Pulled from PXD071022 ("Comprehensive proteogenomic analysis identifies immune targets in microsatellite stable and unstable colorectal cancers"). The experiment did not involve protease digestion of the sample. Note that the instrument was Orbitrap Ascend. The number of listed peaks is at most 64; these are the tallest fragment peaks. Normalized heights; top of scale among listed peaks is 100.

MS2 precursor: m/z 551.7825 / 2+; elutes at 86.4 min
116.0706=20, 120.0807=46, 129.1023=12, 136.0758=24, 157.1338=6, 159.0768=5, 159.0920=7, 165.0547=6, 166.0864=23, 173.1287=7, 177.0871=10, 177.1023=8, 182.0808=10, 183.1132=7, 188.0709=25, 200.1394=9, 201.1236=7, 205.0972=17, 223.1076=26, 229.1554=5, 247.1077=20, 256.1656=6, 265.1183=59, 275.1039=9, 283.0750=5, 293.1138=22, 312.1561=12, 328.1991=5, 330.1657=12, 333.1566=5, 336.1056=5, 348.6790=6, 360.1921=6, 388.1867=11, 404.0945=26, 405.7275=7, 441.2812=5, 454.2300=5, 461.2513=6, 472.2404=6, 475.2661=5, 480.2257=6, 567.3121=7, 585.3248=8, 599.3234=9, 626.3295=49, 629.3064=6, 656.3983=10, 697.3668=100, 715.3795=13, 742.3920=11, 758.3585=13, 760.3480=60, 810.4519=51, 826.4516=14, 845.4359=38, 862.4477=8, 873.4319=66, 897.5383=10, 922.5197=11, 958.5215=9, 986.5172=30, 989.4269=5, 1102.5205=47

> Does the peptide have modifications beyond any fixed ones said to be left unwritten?
No, there is none to report.

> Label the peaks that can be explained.
y1 +F at 166.0864 | y2 +G at 223.1076 | y5 +KQF at 626.3295 | y6 +A at 697.3668 | y7 +I at 810.4519 | y7^2 at 405.7275 | b2 +EY at 293.1138 | y2-H2O at 205.0972 | y4-H2O at 480.2257 | b2-H2O at 275.1039 | b3-H2O at 388.1867 | b6-H2O at 715.3795 | b7-H2O at 862.4477 | a2 at 265.1183 | int(AK) at 200.1394 | int(AKQ) at 328.1991 | int(QFG) at 333.1566 | int(IAKQ) at 441.2812 | int(KQFG) at 461.2513 | int(AKQF) at 475.2661 | imm. F at 120.0807 | imm. Y at 136.0758

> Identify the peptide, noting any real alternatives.
EYIAKQFGF, very strong

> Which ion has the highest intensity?
The peak at m/z 697.3668 is the ion y6, which here means the last 6 residues (AKQFGF), charge 1+.